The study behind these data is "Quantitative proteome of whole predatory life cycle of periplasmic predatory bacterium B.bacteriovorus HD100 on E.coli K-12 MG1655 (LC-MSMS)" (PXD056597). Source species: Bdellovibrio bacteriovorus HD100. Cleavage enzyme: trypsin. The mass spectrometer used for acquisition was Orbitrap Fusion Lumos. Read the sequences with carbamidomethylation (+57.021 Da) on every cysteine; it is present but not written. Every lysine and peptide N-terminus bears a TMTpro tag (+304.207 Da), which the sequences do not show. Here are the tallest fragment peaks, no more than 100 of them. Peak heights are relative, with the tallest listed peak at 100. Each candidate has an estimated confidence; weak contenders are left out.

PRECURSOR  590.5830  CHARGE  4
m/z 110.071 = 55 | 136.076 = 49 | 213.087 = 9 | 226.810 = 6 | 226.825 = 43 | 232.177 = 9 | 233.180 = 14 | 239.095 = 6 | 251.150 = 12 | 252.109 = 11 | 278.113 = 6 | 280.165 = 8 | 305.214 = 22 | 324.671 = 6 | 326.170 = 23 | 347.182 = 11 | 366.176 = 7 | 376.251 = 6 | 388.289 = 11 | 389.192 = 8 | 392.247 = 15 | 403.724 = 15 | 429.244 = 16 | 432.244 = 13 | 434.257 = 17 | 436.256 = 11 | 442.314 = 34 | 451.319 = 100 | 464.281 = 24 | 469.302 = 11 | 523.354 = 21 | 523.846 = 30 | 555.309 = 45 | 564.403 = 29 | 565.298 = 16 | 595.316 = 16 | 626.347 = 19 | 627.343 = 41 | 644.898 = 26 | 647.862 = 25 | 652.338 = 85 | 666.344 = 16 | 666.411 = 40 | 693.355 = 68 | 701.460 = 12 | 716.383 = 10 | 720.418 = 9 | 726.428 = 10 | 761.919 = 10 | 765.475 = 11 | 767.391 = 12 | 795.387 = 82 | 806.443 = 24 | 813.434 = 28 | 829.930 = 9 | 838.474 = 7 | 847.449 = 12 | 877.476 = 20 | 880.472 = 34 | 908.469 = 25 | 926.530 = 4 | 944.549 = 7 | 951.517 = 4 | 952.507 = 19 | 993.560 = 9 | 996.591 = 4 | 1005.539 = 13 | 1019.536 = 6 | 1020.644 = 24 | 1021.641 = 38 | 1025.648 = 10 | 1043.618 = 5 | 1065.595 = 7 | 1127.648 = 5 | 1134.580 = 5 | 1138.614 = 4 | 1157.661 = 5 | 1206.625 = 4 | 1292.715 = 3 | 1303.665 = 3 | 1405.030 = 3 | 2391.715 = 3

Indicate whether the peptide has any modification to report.
No modifications to list.

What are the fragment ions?
* 451.319 = y1+
* 442.314 = y2++
* 523.846 = y3++
* 644.898 = y5++
* 726.428 = y6++
* 434.257 = b1+
* 565.298 = b2+
* 666.344 = b3+
* 795.387 = b4+
* 908.469 = b5+
* 767.391 = a4+
* 880.472 = a5+
* 838.474 = int(NQYK)
* 136.076 = Y immonium
* 305.214 = intact tag

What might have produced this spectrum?
EMTEIYNQYKK (confident)

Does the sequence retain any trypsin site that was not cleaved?
Cleavage was missed after K10, for a total of 1.

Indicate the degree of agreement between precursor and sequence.
We calculate m/z 590.5842, so the error is -2.0 ppm.

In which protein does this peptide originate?
Phospholipase D family protein (Bd1516, Q6MMV7), residues 706 to 716.